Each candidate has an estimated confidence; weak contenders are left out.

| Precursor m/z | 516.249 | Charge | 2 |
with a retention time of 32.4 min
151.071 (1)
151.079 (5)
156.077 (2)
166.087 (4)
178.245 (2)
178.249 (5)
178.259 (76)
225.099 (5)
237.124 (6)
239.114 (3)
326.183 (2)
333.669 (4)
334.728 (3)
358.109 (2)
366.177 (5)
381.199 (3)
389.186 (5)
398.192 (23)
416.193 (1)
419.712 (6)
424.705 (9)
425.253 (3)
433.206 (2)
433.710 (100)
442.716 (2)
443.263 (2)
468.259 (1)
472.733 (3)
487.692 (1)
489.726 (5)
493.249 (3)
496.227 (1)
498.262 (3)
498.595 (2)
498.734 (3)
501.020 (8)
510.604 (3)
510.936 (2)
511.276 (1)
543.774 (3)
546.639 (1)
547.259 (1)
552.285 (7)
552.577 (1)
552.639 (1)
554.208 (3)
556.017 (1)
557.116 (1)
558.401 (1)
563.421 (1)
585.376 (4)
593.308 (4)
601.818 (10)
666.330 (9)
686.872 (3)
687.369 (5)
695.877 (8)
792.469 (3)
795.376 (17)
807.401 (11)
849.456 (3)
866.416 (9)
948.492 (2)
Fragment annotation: 166.087 -> y1+ +F, 237.124 -> y2+ +A, 807.401 -> y7+, 472.733 -> y8++ +H, 225.099 -> b2+ +SH, 381.199 -> b3+ +R, 496.227 -> b4+ +D, 666.330 -> b6+ +GL, 333.669 -> b6++, 795.376 -> b7+ +E, 398.192 -> b7++, 866.416 -> b8+ +A, 433.710 -> b8++, 389.186 -> b7-H2O++, 424.705 -> b8-H2O++
Proposed peptide: SHRDGLEAF
ID confidence: 0.99
PTMs: none; Calculated mass: 1030.4832 Da; Share of listed intensity explained: 49%; Backbone bonds with an ion: 7 of 8; Protein: Regulator of G-protein signaling 18 (RGS18, Q9NS28); Taxon: Homo sapiens; Order not shown by the fragments: G5-L6

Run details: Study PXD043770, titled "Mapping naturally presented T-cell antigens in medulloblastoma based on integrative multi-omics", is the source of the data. The analysed material came from Homo sapiens. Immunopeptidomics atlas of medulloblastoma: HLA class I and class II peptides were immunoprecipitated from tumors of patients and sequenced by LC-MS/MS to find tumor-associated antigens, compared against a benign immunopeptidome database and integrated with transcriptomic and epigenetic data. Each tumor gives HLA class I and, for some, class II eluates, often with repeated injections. The sample: material: brain tumor tissue; clinical group: medulloblastoma; extract: HLA class I immunoprecipitation (W6/32). The analysis was done without digesting the sample with a protease. The instrument was Orbitrap Fusion Lumos, and the fragmentation method was CID.